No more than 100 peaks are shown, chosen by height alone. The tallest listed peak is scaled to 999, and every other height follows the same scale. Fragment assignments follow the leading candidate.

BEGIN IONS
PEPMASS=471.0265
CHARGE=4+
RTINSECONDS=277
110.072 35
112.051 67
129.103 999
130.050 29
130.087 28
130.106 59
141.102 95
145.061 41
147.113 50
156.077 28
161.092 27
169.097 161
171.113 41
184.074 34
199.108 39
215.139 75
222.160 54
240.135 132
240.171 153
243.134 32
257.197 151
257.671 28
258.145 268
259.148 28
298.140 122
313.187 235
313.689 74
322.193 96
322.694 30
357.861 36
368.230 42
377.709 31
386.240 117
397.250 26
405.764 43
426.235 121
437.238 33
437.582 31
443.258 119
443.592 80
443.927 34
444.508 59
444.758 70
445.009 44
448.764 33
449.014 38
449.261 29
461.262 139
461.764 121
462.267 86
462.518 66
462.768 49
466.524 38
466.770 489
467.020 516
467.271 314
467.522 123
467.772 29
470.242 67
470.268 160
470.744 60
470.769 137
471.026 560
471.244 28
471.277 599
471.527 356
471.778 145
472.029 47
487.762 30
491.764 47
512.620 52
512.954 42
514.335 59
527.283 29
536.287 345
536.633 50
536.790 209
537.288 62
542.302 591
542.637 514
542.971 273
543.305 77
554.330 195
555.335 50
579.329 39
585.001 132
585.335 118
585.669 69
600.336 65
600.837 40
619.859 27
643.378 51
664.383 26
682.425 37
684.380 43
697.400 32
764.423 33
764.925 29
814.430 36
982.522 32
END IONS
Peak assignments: 161.092 [y2]; 258.145 [y3]; 386.240 [y4]; 514.335 [y5]; 257.671 [y5++]; 643.378 [y6]; 322.193 [y6++]; 437.238 [y8++]; 487.762 [y9++]; 536.287 [y10++]; 357.861 [y10+++]; 600.336 [y11++]; 664.383 [y12++]; 443.258 [y12+++]; 764.423 [y14++]; 542.302 [y15+++]; 585.001 [y16+++]; 257.197 [b2]; 129.103 [b2++]; 554.330 [b5]; 682.425 [b6]; 405.764 [b7++]; 619.859 [b11++]; 684.380 [b12++]; 240.135 [y3-H2O]; 368.230 [y4-H2O]; 313.187 [y6-H2O++]; 377.709 [y7-H2O++]; 527.283 [y10-H2O++]; 240.171 [b2-NH3]; 397.250 [b7-NH3++]; 466.524 [precursor-H2O++++]; 466.770 [precursor-NH3++++]; 471.026 [precursor++++]; 141.102 [int PA-CO]; 169.097 [int PA]; 171.113 [int PT-CO]; 199.108 [int PT]; 298.140 [int PAE]; 426.235 [int KPAE]; 259.148 [y3 13C]; 313.689 [y6-H2O++ 13C]; 322.694 [y6++ 13C]; 443.592 [y12+++ 13C]; 443.927 [y12+++ 13C2]; 467.020 [precursor-NH3++++ 13C]; 467.271 [precursor-NH3++++ 13C2]; 467.522 [precursor-NH3++++ 13C3]; 471.277 [precursor++++ 13C]; 471.527 [precursor++++ 13C2]; 471.778 [precursor++++ 13C3]; 536.790 [y10++ 13C]; 537.288 [y10++ 13C2]; 542.637 [y15+++ 13C]; 542.971 [y15+++ 13C2]; 543.305 [y15+++ 13C3]; 555.335 [b5 13C]; 585.335 [y16+++ 13C]; 585.669 [y16+++ 13C2]; 600.837 [y11++ 13C]; 764.925 [y14++ 13C]
Rank 1: KKPAEKKPTTEEKKPAA
Conf.: high, 99%
Other candidates: none found
Molecular formula: C83H145N23O26
Theoretical neutral mass: 1880.0731 Da
Precursor mass error: +2.0 ppm
Share of listed intensity explained: 82%
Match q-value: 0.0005
From protein: Large ribosomal subunit protein uL4 (Rpl4, Q9D8E6)
Taxon: Mus musculus
Neutral mass: 1880.077 Da
Residues whose order the peaks leave open: A4-E5, T10-E11

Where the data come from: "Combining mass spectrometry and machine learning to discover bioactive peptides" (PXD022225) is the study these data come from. The sample was sourced from Mus musculus. Sample details: material: liver; strain: C57BL/KS; genotype: Lepr db/+; health: lean control; time: age 15 weeks. No protease was added before measurement. Tandem mass spectra were obtained by HCD.